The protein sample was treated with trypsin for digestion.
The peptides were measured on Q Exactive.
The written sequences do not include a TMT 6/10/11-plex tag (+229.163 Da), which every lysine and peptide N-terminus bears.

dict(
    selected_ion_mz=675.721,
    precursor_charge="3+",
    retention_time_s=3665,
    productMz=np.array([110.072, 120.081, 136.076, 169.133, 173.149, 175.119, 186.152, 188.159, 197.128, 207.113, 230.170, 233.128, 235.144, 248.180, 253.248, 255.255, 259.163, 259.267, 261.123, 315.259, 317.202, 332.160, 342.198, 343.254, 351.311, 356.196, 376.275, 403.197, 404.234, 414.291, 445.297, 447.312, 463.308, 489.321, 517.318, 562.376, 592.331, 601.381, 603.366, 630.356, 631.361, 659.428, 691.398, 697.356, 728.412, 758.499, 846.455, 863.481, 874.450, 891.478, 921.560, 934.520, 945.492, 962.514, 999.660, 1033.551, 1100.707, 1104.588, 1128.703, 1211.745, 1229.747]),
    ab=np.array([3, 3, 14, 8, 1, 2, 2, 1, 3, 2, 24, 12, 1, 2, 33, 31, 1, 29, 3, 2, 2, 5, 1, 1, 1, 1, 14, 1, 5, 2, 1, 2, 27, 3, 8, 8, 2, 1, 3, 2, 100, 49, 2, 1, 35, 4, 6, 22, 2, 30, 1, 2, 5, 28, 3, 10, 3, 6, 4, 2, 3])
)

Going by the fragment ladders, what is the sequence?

The precursor ion at m/z 675.721 carries charge 3+, so its neutral mass is 2024.141 Da.

From a start of water plus a proton (19.018), the y ions read from the C-terminal end:
y1 376.275: +357.257 = K(+229.16)
y2 463.308: +87.033 = S
y3 562.376: +99.068 = V
y4 659.428: +97.052 = P
y5 758.499: +99.071 = V
y6 921.560: +163.061 = Y
Last y -> MH+ (whole peptide): 1103.59 = a gap (residues unknown)

The b series goes from the N-terminus, and its starting value is a proton (1.007):
b1 317.202: +316.195 = S with the terminal +229.16
b2 404.234: +87.032 = S
b3 517.318: +113.084 = L/I
b4 631.361: +114.043 = N
b5 728.412: +97.051 = P
b6 891.478: +163.066 = Y
b7 962.514: +71.036 = A
b8 1033.551: +71.037 = A
b9 1104.588: +71.037 = A

The peptide assignment is SSLNPYAAAYVPVSK, for which the calculated mass is 2024.135 Da. The mass differences alone cannot distinguish L from I.

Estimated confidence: 99%
Fragment annotation: 136.08 Y immonium; 169.13 int VP-CO; 197.13 int VP; 230.17 whole tag; 233.13 int PY-CO; 261.12 int PY; 317.20 b(1); 332.16 int PYA; 376.28 y(1); 403.20 int PYAA; 404.23 b(2); 445.30 y(2)-H2O; 463.31 y(2); 489.32 a(3); 517.32 b(3); 562.38 y(3); 603.37 a(4); 631.36 b(4); 659.43 y(4); 728.41 b(5); 758.50 y(5); 863.48 a(6); 874.45 b(6)-NH3; 891.48 b(6); 921.56 y(6); 934.52 a(7); 945.49 b(7)-NH3; 962.51 b(7); 1033.55 b(8); 1104.59 b(9)